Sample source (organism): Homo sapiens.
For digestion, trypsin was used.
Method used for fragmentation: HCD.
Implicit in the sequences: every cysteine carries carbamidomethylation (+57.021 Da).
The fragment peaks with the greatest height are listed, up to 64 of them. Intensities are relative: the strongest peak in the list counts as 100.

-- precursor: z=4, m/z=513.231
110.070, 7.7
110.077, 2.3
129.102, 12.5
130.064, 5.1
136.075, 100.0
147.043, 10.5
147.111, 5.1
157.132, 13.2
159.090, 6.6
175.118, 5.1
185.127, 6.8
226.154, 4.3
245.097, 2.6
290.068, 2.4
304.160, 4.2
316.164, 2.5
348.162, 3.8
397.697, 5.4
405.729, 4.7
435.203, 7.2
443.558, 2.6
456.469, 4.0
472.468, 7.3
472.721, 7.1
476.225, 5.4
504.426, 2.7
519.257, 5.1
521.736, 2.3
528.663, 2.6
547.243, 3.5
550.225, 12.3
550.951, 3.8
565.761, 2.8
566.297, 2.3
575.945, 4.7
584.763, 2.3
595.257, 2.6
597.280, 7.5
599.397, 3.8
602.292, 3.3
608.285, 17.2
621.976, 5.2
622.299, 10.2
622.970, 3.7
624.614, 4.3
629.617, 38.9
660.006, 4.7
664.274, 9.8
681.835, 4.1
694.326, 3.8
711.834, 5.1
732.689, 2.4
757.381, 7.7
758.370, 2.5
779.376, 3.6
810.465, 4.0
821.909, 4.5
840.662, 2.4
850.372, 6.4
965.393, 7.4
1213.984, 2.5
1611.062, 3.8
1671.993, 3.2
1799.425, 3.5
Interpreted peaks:
ion	m/z
Imm-H	110.070
Imm-Y	136.075
Imm-W	159.090
y1	175.118
int PM[+15.9949]	245.097
y2	304.160
y3	435.203
y4	550.225
y15+++	629.617
y5	664.274
y7	965.393
Possible peptides:
- YPM[+15.9949]EHGVVRDWNDMER 90%
Mods: oxidation on M3
Calculated monoisotopic mass: 2048.8833 Da
Protein match: Beta-centractin (ACTR1B, P42025)
Protein's organism: Homo sapiens
Precursor neutral mass: 2048.895 Da
Stretches of unproven order: P2-R9, D10-W11